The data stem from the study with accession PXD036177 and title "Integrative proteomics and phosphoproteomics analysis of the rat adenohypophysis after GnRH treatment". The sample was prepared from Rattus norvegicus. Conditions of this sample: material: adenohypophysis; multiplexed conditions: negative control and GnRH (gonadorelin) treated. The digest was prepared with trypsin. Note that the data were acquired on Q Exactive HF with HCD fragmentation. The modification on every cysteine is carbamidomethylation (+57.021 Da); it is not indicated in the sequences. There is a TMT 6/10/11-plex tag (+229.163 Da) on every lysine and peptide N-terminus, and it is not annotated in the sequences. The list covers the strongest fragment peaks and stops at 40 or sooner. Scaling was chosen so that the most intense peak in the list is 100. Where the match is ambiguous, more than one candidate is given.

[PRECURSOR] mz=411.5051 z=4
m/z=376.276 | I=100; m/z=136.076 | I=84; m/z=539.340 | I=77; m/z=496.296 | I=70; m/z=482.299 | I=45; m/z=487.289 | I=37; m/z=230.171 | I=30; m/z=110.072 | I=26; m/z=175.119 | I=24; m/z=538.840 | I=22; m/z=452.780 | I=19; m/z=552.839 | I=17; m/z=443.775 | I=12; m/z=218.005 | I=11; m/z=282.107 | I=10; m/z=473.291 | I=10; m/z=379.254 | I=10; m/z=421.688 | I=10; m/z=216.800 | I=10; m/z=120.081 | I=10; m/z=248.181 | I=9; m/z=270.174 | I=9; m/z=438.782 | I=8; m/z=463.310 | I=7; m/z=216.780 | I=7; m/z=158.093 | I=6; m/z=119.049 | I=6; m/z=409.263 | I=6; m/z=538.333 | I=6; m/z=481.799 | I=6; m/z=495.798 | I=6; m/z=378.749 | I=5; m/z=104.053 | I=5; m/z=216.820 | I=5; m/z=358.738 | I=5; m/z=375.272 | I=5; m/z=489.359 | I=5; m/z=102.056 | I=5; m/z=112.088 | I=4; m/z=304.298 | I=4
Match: KETSSLYK
Estimated probability: 99%
Could also be: none in contention
PTMs: only the fixed ones
Cleavages seen: 6 of 7
Protein match: Glioblastoma amplified sequence (Nipsnap2, Q5RK08)
Organism: Rattus norvegicus
Identified fragments: 102.056 immonium E, 136.076 immonium Y, 230.171 tag ion, 270.174 y2++, 358.738 b2++, 376.276 y1, 409.263 b3++, 443.775 b4-H2O++, 452.780 b4++, 487.289 b5-H2O++, 496.296 b5++, 539.340 y2, 552.839 b6++